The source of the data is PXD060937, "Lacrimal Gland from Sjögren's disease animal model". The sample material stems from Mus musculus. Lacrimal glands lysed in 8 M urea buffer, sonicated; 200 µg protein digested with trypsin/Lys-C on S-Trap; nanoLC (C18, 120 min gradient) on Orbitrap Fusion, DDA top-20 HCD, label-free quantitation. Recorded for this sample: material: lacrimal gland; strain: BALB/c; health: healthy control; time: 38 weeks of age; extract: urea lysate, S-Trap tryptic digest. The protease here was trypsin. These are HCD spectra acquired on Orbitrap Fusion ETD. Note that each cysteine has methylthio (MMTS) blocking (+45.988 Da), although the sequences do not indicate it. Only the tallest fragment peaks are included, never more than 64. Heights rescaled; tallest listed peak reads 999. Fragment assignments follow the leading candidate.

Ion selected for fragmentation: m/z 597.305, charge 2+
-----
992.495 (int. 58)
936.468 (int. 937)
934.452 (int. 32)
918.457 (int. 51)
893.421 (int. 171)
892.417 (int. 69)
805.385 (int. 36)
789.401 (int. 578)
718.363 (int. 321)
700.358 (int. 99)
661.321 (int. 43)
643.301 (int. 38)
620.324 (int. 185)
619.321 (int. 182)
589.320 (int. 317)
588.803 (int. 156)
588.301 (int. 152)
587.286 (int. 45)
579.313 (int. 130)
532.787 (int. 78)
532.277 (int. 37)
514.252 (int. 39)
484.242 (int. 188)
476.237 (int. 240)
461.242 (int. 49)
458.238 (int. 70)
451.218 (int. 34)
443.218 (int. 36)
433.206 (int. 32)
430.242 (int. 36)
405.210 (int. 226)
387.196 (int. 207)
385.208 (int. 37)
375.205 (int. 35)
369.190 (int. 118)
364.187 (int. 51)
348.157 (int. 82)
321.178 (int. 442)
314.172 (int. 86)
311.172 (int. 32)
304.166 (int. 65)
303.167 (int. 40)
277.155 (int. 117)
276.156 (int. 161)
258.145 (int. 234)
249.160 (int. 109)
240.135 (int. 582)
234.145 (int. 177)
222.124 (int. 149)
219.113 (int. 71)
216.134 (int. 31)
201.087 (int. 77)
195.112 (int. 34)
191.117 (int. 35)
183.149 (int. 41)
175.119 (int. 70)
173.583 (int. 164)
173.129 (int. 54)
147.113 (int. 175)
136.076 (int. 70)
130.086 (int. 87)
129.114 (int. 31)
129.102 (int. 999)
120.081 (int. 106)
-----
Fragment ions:
| m/z | ion |
|---|---|
| 120.081 | immonium F |
| 129.102 | y1-H2O |
| 130.086 | y1-NH3 |
| 147.113 | y1 |
| 191.117 | int FA-CO |
| 201.087 | int AE |
| 219.113 | int FA |
| 240.135 | b2-H2O |
| 258.145 | b2 |
| 276.156 | y2 |
| 314.172 | int AEL |
| 348.157 | int FAE |
| 385.208 | int AELA |
| 405.210 | b3 |
| 443.218 | int ELAE |
| 451.218 | b8-NH3++ |
| 458.238 | b4-H2O |
| 461.242 | int FAEL |
| 476.237 | y4 |
| 532.787 | y9++ |
| 587.286 | b5-H2O |
| 588.301 | parent-H2O++ |
| 588.803 | parent-H2O++ M+1 |
| 589.320 | y5 |
| 918.457 | b8 |
| 936.468 | y8 |
Top candidate: EKFAELAEEK
Probability correct: 99%
Competing matches: none found
Modified residues: none
Formula: C53H84N12O19
Intensity explained: 54%
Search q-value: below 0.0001
Protein match: Odorant-binding protein 1a (Obp1a, Q9D3H2)
Position in protein: 136-145
Stretches of unproven order: A4-E5, A7-E8